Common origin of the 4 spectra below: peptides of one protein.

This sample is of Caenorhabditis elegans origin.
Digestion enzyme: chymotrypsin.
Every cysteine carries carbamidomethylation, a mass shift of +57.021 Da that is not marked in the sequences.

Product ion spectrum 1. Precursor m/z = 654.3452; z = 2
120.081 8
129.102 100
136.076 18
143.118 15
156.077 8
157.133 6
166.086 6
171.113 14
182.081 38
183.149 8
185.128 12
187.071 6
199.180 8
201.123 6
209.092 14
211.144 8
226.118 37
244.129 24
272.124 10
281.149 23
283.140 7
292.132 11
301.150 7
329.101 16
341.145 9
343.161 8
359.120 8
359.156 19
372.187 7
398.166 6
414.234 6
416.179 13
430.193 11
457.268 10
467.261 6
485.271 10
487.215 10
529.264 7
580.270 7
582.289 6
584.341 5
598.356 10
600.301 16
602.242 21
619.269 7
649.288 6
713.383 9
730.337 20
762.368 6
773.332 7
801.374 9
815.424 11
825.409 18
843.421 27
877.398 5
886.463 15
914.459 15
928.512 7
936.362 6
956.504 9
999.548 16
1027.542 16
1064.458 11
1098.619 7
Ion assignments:
136.076	imm. Y
182.081	y(1)
226.118	b(2)-18
244.129	b(2)
281.149	y(2)
301.150	int. GDK
341.145	b(3)-18
359.120	int. DAGD
359.156	b(3)
372.187	int. KDAG
414.234	int. GDKI
430.193	b(4)
487.215	b(5)
602.242	b(6)
730.337	b(7)
815.424	a(8)
825.409	b(8)-18
843.421	b(8)
928.512	a(9)
956.504	b(9)
999.548	a(10)
1027.542	b(10)
Top candidate: DKDAGDKIIAVY (firm)

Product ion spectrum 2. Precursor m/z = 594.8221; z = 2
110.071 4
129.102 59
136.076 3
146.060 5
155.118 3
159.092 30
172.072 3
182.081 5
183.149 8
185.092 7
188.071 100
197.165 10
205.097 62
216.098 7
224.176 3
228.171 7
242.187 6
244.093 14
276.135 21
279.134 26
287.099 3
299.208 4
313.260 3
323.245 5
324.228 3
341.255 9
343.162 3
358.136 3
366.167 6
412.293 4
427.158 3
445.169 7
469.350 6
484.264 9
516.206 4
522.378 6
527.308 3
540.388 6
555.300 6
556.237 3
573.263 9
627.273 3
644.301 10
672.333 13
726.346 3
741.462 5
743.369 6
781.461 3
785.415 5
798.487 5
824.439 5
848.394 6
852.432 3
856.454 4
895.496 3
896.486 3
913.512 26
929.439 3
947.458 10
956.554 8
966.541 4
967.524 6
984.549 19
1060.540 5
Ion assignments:
159.092	imm. W
172.072	int. NG
205.097	y(1)
224.176	b(2)-18
228.171	int. VK
242.187	b(2)
244.093	int. GDA
276.135	y(2)
287.099	int. NGD
299.208	int. VKA
313.260	a(3)
323.245	b(3)-18
324.228	b(3)-17
341.255	b(3)
358.136	int. NGDA
412.293	int. IVKA
469.350	b(4)
484.264	b(10)-17^2
522.378	b(5)-18
540.388	b(5)
741.462	b(7)
781.461	b(8)-17
798.487	b(8)
848.394	y(8)
895.496	b(9)-18
896.486	b(9)-17
913.512	b(9)
947.458	y(9)
956.554	a(10)
966.541	b(10)-18
967.524	b(10)-17
984.549	b(10)
1060.540	y(10)
Top candidate: KIVKASNGDAW (firm)

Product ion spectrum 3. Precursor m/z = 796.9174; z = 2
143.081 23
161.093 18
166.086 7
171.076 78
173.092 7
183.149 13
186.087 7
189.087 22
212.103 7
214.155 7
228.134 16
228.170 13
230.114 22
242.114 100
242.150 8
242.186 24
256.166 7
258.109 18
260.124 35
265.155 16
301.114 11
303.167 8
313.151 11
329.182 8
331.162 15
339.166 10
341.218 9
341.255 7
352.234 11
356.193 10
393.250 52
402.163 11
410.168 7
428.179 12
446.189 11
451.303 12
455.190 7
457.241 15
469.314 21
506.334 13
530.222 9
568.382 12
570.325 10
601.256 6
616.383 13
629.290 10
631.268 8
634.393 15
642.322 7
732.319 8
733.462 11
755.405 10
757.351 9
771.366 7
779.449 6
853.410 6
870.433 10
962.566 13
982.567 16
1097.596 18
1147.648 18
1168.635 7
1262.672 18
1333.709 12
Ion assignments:
143.081	int. AA
161.093	a(2)
166.086	y(1)
171.076	b(2)-18
173.092	int. TA
186.087	int. GQ
189.087	b(2)
212.103	int. QT-18
214.155	int. QI-28
228.134	int. QV
228.170	int. KV
230.114	int. QT
242.114	b(3)-18
242.150	int. QI
242.186	int. IK
258.109	int. AAD
260.124	b(3)
265.155	y(2)
301.114	int. DGQ
303.167	a(4)
313.151	b(4)-18
329.182	int. TQV
331.162	b(4)
341.218	int. VQI
341.255	int. IKV
356.193	int. QVQ
393.250	y(3)
402.163	int. DGQT
428.179	b(5)-18
446.189	b(5)
457.241	int. QTQV
469.314	int. VQIK
506.334	y(4)
631.268	b(7)
634.393	y(5)
732.319	b(8)
733.462	y(6)
962.566	y(8)
1147.648	y(10)
1262.672	y(11)
1333.709	y(12)
Top candidate: STAADGQTQVQIKVF (firm)

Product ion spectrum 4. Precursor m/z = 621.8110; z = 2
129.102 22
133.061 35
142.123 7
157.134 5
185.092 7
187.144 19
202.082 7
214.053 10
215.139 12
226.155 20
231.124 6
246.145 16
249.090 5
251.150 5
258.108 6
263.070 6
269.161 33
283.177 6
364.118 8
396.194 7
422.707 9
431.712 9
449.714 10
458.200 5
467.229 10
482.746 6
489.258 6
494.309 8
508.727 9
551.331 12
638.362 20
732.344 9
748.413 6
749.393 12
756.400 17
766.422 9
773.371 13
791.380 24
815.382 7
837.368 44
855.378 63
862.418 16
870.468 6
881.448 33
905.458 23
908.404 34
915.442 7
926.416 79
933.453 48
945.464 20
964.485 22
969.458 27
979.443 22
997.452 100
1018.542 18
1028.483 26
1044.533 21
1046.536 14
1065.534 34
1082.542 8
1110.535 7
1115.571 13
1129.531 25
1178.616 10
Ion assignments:
187.144	a(2)
215.139	b(2)
251.150	y(2)-18
269.161	y(2)
494.309	y(4)
551.331	y(5)
638.362	y(6)
748.413	y(7)-18
749.393	y(7)-17
766.422	y(7)
881.448	y(8)
964.485	y(9)-64
1028.483	y(9)
1065.534	y(10)-64
1129.531	y(10)
Top candidate: ITM[+15.9949]DQSGPKHL (firm)

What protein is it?
Heat shock protein hsp-6 (hsp-6, P11141).

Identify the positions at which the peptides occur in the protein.
KIVKASNGDAW (121-131), DKDAGDKIIAVY (211-222), ITMDQSGPKHL (311-321), STAADGQTQVQIKVF (452-466).

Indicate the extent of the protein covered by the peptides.
That is 49 of 657 residues, so 7%.